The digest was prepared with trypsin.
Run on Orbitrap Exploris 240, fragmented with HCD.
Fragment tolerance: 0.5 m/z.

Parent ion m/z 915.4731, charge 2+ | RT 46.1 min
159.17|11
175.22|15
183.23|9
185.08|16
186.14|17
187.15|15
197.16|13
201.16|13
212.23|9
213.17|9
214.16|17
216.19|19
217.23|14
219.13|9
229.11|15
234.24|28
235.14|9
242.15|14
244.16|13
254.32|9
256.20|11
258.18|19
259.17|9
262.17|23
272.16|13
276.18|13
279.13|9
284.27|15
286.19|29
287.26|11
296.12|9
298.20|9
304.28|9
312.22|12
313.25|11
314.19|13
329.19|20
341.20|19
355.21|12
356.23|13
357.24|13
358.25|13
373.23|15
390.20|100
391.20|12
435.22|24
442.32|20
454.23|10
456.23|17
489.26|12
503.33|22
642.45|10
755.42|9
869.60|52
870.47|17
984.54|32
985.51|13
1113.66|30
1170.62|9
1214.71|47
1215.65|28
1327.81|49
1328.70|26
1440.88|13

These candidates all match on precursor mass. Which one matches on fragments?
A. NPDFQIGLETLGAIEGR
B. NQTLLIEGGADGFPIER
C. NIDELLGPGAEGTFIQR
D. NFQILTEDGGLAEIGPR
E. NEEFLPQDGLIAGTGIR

NFQILTEDGGLAEIGPR, option D. The b and y ion matches total 2 for A, 3 for B, 3 for C, 16 for D and 5 for E.

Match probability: 0.99
Annotated peaks: y1 = 175.22; a2 = 234.24; b2-H2O = 244.16; b2 = 262.17; y2 = 272.16; y3-NH3 = 312.22; y3 = 329.19; b3-NH3 = 373.23; b3 = 390.20; b3 iso1 = 391.20; y9^2+ = 435.22; y4 = 442.32; b4 = 503.33; y6 = 642.45; y7 = 755.42; y9 = 869.60; y9 iso1 = 870.47; y10 = 984.54; y10 iso1 = 985.51; y11 = 1113.66; b11-H2O = 1170.62; y12 = 1214.71; y12 iso1 = 1215.65; y13 = 1327.81; y13 iso1 = 1328.70; y14 = 1440.88